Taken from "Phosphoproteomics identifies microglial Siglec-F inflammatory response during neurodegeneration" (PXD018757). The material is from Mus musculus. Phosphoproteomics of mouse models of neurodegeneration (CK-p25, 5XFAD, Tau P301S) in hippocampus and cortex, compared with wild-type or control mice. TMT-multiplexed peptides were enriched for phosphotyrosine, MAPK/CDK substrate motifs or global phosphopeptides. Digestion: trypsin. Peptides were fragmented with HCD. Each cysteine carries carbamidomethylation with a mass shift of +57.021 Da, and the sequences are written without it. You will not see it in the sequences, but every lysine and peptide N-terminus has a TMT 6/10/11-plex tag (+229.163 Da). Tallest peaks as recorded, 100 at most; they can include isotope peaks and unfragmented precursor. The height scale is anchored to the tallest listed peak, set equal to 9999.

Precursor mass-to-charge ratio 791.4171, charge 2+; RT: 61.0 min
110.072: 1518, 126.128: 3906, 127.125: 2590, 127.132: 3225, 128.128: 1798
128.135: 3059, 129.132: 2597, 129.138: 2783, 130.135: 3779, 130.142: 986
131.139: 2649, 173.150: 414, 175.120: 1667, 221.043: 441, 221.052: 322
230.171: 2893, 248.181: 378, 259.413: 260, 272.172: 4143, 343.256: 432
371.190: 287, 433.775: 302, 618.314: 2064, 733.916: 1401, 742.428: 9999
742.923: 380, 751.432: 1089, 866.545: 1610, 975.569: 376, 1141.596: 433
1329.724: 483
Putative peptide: LCDKPAS[+79.9663]PR (prob. 0.99)
Modified residues: phosphorylation on S7; Chemical formula: C59[13C]8H115N16[15N]2O21PS; Matched intensity: 89%; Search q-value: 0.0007; Protein's organism: Mus musculus; Neutral mass: 1580.820 Da; Order taken from the database: C2-D3, P5-S7
Identified fragments:
742.428	prec-H3PO4^2
272.172	y2
126.128	reporter ion
130.135	reporter ion
127.132	reporter ion
128.135	reporter ion
230.171	whole tag
129.138	reporter ion
131.139	reporter ion
129.132	reporter ion
127.125	reporter ion
618.314	b3
128.128	reporter ion
175.120	y1
866.545	y6-H3PO4
130.142	reporter ion
1141.596	y8-H3PO4
343.256	b1
742.923	prec-H3PO4^2 iso1
975.569	b4
433.775	y6-H3PO4^2